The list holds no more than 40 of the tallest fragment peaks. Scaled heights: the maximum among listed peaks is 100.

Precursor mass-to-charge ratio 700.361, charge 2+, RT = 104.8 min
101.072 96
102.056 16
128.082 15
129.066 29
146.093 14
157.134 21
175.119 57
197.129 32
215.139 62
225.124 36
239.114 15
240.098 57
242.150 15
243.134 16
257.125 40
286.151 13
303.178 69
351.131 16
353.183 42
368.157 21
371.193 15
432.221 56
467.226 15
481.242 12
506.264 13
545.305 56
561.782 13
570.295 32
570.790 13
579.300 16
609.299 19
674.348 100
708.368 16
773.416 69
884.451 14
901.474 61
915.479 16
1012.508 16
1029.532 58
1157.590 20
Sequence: ELQQQVEIEQR (99%)
Mods: none | Calculated mass: 1398.7103 Da | Matched intensity: 80% | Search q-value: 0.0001 | Residues whose order the peaks leave open: E1-L2
Identified fragments:
175.119: y1
303.178: y2
432.221: y3
545.305: y4
674.348: y5
773.416: y6
901.474: y7
1029.532: y8
1157.590: y9
579.300: y9(2+)
243.134: b2
371.193: b3
286.151: y2-NH3
884.451: y7-NH3
1012.508: y8-NH3
506.264: y8-H2O(2+)
570.295: y9-H2O(2+)
570.790: y9-NH3(2+)
225.124: b2-H2O
353.183: b3-H2O
481.242: b4-H2O
609.299: b5-H2O
708.368: b6-H2O
102.056: a1
215.139: a2
242.150: internal LQ
257.125: internal QQ
101.072: Q immonium

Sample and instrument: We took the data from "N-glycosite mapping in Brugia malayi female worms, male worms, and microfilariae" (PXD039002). Species of origin: Brugia malayi. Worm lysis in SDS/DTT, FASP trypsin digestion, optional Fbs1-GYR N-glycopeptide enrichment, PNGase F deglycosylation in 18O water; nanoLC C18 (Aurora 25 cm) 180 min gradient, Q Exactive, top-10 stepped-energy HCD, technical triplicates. For digestion, trypsin was used. Source instrument: Q Exactive.